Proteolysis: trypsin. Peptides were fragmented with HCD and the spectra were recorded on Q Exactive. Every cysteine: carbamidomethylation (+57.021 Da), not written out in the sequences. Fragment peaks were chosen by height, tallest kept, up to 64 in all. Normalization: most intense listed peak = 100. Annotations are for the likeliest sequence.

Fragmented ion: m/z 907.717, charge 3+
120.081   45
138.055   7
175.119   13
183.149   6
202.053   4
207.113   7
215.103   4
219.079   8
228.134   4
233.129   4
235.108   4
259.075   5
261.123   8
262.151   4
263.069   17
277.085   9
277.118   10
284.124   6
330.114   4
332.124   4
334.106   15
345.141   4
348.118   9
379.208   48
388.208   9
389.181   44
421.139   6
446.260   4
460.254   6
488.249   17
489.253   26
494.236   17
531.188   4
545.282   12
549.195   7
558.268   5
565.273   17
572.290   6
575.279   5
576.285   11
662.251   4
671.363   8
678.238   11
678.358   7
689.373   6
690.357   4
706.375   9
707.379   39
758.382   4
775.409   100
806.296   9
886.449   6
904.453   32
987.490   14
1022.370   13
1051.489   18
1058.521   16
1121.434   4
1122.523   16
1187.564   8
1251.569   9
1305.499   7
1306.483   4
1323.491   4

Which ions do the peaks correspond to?
* 120.081 = F immonium
* 175.119 = y1
* 207.113 = SF-CO internal
* 215.103 = DV internal
* 219.079 = AM[Oxidation] internal
* 235.108 = SF internal
* 259.075 = M[Oxidation]E-H2O internal
* 263.069 = b2
* 277.085 = M[Oxidation]E internal
* 277.118 = FE internal
* 334.106 = b3
* 345.141 = SQE internal
* 379.208 = y3
* 388.208 = y7^2
* 421.139 = b4
* 494.236 = y4
* 531.188 = b5-H2O
* 549.195 = b5
* 565.273 = y5
* 678.238 = b6
* 678.358 = y6
* 758.382 = y7-NH3
* 775.409 = y7
* 806.296 = b7
* 886.449 = y8-H2O
* 904.453 = y8
* 987.490 = y9-CH4SO
* 1022.370 = b9
* 1051.489 = y9
* 1058.521 = y10-CH4SO
* 1121.434 = b10
* 1122.523 = y10
* 1187.564 = y11-CH4SO
* 1251.569 = y11
* 1305.499 = b12-H2O
* 1306.483 = b12-NH3
* 1323.491 = b12

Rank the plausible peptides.
M[Oxidation]DASQEQTDVDSFEAM[Oxidation]EPLADGFR
Assignment confidence: firm, 99%

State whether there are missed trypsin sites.
No missed sites.

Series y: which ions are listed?
y1, y3, y4, y5, y6, y7, y8, y9, y10 and y11.

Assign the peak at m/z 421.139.
The peak at m/z 421.139 belongs to b4, i.e. the first 4 residues (MDAS), charge 1+.

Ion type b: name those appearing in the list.
b2, b3, b4, b5, b6, b7, b9, b10 and b12.